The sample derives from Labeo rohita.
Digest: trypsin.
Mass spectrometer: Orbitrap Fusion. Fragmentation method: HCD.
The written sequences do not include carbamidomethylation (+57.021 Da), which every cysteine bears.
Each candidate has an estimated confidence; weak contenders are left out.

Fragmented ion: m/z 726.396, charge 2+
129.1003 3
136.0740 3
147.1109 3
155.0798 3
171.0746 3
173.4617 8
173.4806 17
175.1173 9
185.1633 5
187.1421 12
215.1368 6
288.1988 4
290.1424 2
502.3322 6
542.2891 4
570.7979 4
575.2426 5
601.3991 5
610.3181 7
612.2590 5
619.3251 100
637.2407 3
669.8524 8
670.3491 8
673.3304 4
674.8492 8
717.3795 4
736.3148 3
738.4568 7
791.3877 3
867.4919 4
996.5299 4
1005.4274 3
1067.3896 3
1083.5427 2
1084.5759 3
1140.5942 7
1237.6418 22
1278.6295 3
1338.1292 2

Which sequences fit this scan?
LTPGSEEHVTIIR (confident, 99%)

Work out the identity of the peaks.
175.12 y1
288.20 y2
502.33 y4
601.40 y5
738.46 y6
867.49 y7
996.53 y8
542.29 y9++
1140.59 y10
570.80 y10++
1237.64 y11
619.33 y11++
669.85 y12++
215.14 b2
610.32 y11-H2O++
187.14 a2
717.38 precursor-H2O++
155.08 PG internal
670.35 y12++ 13C

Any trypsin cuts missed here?
None present.

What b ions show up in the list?
b2.

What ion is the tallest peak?
Ion y11++ is the peak at m/z 619.3251: the last 11 residues (PGSEEHVTIIR), charge 2+.

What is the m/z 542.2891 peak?
Assignment for m/z 542.2891: y9++, i.e. the last 9 residues (SEEHVTIIR), charge 2+.